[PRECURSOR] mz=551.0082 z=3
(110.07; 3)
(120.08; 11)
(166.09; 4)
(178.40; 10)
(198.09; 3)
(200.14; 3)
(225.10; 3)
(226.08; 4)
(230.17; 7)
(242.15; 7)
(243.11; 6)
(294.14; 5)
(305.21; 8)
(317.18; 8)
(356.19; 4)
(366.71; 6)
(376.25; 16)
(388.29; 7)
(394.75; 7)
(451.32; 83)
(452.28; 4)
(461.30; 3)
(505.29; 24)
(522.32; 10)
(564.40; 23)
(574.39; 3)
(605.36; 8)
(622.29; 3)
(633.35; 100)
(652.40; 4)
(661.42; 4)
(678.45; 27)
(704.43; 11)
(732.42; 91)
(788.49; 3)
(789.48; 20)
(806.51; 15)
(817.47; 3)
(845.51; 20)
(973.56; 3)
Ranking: {"[TMTpro]-AEQVIQNIK[TMTpro]": "almost certain, 99%"}
Chemical formula: C61[13C]14H129N15[15N]4O21; Backbone bonds with an ion: 8 of 8; Taxon: Saccharomyces cerevisiae; Stretches of unproven order: none
What each peak is: 451.32 (y1) | 564.40 (y2) | 678.45 (y3) | 806.51 (y4) | 376.25 (b1) | 505.29 (b2) | 633.35 (b3) | 732.42 (b4) | 845.51 (b5) | 973.56 (b6) | 661.42 (y3-NH3) | 788.49 (y4-H2O) | 789.48 (y4-NH3) | 605.36 (a3) | 704.43 (a4) | 242.15 (internal IQ) | 243.11 (internal QN) | 356.19 (internal IQN) | 305.21 (cleaved tag)

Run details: The analysed material came from Saccharomyces cerevisiae. Conditions of this sample: strain: W303; material: cells; genotype: wild type; medium: YEPD (yeast extract, peptone, glucose); method: TMT isobaric labelling. Digestion: trypsin. Fragmented by HCD.